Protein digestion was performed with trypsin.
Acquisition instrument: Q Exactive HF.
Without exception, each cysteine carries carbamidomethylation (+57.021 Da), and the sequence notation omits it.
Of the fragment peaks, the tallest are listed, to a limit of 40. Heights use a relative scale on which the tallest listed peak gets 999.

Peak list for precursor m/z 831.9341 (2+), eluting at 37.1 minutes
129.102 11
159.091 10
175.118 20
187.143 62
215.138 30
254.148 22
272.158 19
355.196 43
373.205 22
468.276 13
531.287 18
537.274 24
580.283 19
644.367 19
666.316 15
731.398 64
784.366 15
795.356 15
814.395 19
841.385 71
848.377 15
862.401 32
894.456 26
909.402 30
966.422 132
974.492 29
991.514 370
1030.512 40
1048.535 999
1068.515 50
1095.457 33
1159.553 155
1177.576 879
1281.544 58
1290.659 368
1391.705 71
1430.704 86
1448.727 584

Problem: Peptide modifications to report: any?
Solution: No modification to report.

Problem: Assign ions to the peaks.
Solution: 175.118 y1 +R; 531.287 y4 +NLE; 644.367 y5 +L; 731.398 y6 +S; 894.456 y7 +Y; 991.514 y8 +P; 1048.535 y9 +G; 1177.576 y10 +E; 1290.659 y11 +I; 1391.705 y12 +T; 1448.727 y13 +G; 215.138 b2 +TI; 272.158 b3 +G; 373.205 b4 +T; 974.492 y8-NH3; 580.283 y10-H2O++; 1430.704 y13-H2O; 254.148 b3-H2O; 355.196 b4-H2O; 468.276 b5-H2O; 187.143 a2

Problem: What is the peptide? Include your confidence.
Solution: TIGTIEGPYSLNLER (0.99)

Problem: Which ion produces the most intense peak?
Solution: The identity of the m/z 1048.535 peak is y9: the last 9 residues (GPYSLNLER), charge 1+.

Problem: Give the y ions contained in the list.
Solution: y1, y4, y5, y6, y7, y8, y9, y10, y11, y12 and y13.